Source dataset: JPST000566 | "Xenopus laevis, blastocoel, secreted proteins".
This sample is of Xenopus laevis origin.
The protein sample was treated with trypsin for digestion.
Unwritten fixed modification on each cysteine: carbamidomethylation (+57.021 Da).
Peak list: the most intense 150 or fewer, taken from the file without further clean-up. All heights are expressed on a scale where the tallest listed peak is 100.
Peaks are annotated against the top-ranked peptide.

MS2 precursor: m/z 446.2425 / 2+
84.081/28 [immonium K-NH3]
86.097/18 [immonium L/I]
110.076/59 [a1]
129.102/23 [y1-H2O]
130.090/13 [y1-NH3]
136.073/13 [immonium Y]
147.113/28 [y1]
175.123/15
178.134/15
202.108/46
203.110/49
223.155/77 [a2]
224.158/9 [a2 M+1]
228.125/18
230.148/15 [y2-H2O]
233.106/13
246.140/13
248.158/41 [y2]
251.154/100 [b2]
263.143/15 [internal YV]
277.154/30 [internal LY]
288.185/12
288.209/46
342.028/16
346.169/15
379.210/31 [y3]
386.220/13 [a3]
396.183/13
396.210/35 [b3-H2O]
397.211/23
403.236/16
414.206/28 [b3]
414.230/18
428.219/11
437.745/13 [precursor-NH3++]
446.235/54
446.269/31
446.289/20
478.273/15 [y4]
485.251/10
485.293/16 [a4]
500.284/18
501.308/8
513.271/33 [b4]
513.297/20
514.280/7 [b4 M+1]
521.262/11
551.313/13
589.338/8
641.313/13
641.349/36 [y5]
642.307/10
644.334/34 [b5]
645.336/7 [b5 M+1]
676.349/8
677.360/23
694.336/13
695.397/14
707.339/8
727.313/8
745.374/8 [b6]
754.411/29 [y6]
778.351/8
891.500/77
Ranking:
  HLYVMTK, 0.99
Formula: C41H66N10O10S
Precursor mass error: +2.3 ppm
Bond coverage: 6 of 6
Order taken from the database: none